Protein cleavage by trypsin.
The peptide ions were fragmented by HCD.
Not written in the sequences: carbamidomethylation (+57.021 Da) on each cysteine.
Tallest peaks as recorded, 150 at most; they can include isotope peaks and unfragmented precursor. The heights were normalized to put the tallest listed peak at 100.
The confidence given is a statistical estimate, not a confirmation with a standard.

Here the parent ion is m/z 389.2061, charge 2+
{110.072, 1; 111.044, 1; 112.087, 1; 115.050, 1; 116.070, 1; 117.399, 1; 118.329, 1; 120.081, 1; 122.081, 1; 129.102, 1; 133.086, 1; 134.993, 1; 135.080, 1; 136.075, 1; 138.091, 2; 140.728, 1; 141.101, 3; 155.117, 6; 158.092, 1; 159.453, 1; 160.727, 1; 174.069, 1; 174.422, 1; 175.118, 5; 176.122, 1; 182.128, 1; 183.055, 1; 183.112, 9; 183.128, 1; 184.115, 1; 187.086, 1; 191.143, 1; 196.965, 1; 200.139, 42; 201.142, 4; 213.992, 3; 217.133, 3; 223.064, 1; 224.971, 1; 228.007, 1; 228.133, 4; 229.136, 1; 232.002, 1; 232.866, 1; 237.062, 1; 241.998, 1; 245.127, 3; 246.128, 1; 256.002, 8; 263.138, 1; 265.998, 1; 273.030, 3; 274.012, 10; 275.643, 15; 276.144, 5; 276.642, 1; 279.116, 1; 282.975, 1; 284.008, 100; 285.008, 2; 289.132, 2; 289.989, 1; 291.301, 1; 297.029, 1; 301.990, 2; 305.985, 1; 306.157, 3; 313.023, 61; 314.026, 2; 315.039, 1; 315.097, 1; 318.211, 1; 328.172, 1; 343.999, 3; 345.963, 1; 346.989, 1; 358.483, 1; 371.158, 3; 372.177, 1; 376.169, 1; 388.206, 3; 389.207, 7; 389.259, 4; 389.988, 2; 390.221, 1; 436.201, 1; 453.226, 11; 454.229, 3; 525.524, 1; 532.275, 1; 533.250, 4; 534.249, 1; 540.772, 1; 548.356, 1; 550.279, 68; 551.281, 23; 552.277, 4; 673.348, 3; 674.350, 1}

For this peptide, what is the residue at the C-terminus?
Residue: arginine (R).

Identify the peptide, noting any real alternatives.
{"NLPFMR": "95%"}

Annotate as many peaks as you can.
112.087 = Imm-R-NH3, 120.081 = Imm-F, 158.092 = y1-NH3+, 175.118 = y1+, 176.122 = y1+ isotope, 200.139 = a2+, 201.142 = a2+ isotope, 217.133 = internal-PF-CO, 228.133 = b2+, 229.136 = b2+ isotope, 245.127 = internal-PF, 246.128 = internal-PF isotope, 275.643 = y4++, 276.144 = y4++ isotope, 279.116 = internal-FM, 289.132 = y2-NH3+, 306.157 = y2+, 376.169 = internal-PFM, 389.207 = precursor++, 436.201 = y3-NH3+, 453.226 = y3+, 454.229 = y3+ isotope, 533.250 = y4-NH3+, 534.249 = y4-NH3+ isotope, 550.279 = y4+, 551.281 = y4+ isotope

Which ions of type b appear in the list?
b2.

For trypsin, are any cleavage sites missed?
No.

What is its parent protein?
Ubiquitin carboxyl-terminal hydrolase 25 (USP25, Q9UHP3), residues 218 to 223.